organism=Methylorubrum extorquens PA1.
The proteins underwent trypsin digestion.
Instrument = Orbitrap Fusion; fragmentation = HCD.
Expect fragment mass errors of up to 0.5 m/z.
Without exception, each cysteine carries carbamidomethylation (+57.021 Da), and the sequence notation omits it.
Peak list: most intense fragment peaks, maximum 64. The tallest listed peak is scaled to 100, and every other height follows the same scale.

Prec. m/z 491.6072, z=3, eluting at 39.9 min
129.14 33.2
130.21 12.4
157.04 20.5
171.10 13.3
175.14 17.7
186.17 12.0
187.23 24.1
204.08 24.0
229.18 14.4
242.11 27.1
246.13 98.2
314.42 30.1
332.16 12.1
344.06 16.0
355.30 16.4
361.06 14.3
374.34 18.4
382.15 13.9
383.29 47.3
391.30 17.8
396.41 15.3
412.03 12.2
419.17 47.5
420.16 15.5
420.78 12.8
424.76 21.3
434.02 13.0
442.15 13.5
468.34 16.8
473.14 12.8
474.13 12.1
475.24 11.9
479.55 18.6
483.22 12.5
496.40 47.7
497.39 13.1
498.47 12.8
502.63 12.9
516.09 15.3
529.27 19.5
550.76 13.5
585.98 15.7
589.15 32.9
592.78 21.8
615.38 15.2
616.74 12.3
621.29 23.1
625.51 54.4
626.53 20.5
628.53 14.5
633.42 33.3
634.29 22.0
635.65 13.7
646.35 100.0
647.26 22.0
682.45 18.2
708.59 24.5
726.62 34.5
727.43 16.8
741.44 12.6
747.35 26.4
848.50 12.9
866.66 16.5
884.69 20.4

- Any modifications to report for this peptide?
  Modifications to report: none.

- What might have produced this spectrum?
  RILIETTGVEDAR, 99%

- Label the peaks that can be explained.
  646.35 (y6+), 246.13 (y2+), 625.51 (b5+), 496.40 (b4+), 383.29 (b3+), 726.62 (b6+), 129.14 (a1+), 589.15 (y5+), 747.35 (y7+), 647.26 (y6+ isotope), 424.76 (y8++), 626.53 (b5+ isotope), 884.69 (b8+), 374.34 (y7++), 175.14 (y1+), 727.43 (b6+ isotope), 229.18 (y2-NH3+), 361.06 (y3+), 497.39 (b4+ isotope), 848.50 (y8+)